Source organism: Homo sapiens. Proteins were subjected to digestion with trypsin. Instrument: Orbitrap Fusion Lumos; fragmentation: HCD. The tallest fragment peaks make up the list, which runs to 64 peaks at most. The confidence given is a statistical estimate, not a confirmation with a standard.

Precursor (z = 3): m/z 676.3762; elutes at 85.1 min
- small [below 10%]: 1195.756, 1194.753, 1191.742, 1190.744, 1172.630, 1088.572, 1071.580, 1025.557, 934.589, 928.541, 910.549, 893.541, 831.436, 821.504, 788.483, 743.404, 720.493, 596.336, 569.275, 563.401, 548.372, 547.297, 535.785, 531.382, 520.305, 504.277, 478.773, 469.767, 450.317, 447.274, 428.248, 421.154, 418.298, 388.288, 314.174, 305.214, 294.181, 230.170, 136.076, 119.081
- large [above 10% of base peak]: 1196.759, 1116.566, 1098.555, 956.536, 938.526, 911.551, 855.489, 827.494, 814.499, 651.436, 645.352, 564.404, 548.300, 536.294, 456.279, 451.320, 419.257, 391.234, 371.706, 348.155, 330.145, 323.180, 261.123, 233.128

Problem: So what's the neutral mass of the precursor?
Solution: Neutral mass: 2026.107 Da; formula: (m/z − 1.00728) × 3.

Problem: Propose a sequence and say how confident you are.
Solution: [+304.2071]-NEPPLTC[+57.0215]PYSLK[+304.2071] 99%

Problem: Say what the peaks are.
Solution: b2 548.300, y1 451.320, y5 911.551, y3 651.436, y2 564.404, b5 855.489, b7 1116.566, b3 645.352, b6 956.536, b6-H2O 938.526, int(PY-CO) 233.128, y5²⁺ 456.279, y4 814.499, b1 419.257, int(PYS-H2O) 330.145, int(PYS) 348.155, int(PY) 261.123, a5 827.494, y6²⁺ 536.294, b7-H2O 1098.555, y6 1071.580, tag ion 305.214, a7 1088.572, int(C[+57.0215]PY) 421.154, imm(Y) 136.076, a2 520.305, y5-H2O 893.541, y7 1172.630, int(PPLTC[+57.0215]) 569.275, y5-H2O²⁺ 447.274, a6 928.541